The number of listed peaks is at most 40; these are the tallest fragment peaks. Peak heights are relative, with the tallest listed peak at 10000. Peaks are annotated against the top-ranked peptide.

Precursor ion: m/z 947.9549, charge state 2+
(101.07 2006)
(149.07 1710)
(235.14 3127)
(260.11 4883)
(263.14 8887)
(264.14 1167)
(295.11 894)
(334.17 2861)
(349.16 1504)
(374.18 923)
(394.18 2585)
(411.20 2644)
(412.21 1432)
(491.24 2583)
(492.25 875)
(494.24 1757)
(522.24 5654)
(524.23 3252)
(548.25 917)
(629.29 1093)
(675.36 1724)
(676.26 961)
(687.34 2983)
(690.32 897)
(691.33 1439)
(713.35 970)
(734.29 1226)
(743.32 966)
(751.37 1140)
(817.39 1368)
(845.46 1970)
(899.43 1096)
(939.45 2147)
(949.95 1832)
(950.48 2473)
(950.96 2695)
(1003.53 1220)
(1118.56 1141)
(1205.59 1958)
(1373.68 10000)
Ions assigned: 491.24 y5, 675.36 y7, 845.46 y9, 1003.53 y11, 1118.56 y12, 1205.59 y13, 1373.68 y15, 687.34 y15^2, 751.37 y16^2, 263.14 b2, 394.18 b3, 522.24 b4, 690.32 b6, 235.14 a2, 494.24 a4, 939.45 precursor-NH3^2, 260.11 MQ internal, 295.11 YM internal, 101.07 imm. Q
Peptide call: VYMQPASDGTGIIAGGAMR
Match probability: 99%
Modifications: none
Elemental formula: C80H131N23O26S2
Matched intensity: 63%
Bonds covered: 9 of 18
Protein: Small ribosomal subunit protein uS5 (rpsE, G4STK1)
Taxon: Methylotuvimicrobium alcaliphilum
Measured neutral mass: 1893.895 Da
Residues whose order the peaks leave open: V1-Y2, P5-A6, G9-T10, G11-I12, I13-A14, G15-R19

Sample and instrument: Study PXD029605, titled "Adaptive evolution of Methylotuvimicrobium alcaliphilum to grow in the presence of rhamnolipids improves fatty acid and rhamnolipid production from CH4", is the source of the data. The sample was sourced from Methylotuvimicrobium alcaliphilum 20Z. The sample: material: cells; medium: Pi medium with methane. The digesting enzyme was trypsin. The experiment used 6550 iFunnel Q-TOF LC/MS as its mass spectrometer.